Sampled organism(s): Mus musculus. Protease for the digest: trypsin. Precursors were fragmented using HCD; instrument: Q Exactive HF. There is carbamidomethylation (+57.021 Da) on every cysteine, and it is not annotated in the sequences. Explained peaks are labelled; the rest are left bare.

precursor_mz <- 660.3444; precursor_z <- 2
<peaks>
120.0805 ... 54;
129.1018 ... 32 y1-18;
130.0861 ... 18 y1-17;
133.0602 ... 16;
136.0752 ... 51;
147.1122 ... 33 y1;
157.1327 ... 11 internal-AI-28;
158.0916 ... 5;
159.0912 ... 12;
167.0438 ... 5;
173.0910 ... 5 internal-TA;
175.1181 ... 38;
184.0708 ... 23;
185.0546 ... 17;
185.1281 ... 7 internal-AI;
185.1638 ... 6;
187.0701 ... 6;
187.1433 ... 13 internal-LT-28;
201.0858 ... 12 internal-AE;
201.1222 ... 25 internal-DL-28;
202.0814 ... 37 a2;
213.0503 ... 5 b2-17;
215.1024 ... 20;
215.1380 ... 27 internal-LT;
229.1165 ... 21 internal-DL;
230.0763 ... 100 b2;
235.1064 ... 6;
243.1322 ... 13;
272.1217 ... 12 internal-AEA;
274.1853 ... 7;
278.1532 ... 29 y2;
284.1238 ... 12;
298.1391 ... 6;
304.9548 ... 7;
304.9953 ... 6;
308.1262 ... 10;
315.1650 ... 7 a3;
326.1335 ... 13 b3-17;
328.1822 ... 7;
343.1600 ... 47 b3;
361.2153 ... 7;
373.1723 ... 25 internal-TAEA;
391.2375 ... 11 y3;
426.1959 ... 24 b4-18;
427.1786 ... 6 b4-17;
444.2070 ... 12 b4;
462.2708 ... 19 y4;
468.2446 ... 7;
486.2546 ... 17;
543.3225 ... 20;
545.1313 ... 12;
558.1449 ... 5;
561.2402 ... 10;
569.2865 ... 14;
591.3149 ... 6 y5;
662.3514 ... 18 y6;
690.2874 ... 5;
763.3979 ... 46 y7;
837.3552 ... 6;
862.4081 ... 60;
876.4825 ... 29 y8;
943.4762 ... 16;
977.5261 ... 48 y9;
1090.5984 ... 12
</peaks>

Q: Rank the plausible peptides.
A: NDLTLTAEAIMK
How sure: very strong

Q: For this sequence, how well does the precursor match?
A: That is an error of -4.5 ppm, since the calculated m/z is 660.3474.

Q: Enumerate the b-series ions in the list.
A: b2, b3 and b4.

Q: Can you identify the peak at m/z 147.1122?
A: The peak at m/z 147.1122 is y1: the last residue (K), charge 1+.

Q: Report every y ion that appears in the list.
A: y1, y2, y3, y4, y5, y6, y7, y8 and y9.